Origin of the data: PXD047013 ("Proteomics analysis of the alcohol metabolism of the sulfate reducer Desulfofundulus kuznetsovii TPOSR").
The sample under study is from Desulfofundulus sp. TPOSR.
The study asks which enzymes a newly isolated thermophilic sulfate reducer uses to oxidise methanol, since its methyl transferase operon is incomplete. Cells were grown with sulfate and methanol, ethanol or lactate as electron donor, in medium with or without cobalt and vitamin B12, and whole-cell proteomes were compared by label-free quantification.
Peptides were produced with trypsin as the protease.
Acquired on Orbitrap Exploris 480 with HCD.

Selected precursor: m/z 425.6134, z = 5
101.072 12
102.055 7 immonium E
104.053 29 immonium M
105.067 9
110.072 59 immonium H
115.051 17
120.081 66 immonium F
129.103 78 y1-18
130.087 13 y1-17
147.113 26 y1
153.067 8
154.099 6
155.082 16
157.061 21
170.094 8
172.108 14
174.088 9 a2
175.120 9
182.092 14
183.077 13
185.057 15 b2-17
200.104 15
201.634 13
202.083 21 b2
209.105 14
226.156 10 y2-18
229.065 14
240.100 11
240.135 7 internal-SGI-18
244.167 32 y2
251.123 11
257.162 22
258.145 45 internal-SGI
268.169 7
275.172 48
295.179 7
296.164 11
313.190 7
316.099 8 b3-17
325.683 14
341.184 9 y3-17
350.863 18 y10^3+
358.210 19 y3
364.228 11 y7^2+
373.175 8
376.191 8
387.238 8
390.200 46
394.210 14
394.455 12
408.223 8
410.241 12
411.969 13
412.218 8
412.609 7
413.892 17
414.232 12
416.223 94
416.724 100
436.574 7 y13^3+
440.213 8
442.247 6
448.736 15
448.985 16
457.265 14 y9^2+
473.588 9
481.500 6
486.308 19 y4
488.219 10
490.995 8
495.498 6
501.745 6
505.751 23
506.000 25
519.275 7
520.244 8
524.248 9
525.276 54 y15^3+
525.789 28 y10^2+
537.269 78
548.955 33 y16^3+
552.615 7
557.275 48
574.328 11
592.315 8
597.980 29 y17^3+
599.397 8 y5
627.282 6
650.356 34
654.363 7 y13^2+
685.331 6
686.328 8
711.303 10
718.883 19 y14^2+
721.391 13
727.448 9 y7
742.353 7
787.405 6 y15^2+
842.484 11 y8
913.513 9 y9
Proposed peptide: SNMFAHESGIHADGALKNPK
Certainty: 0.99
Also possible: nothing close
Chemical formula: C91H142N28O29S
Calculated mass: 2123.0218 Da
Precursor error: +4.1 ppm
Explained intensity: 40%
Backbone bonds with an ion: 15 of 19
Cleavage: one end was not made by the enzyme
Residues whose order the peaks leave open: S1-N2, S8-I10, G14-A15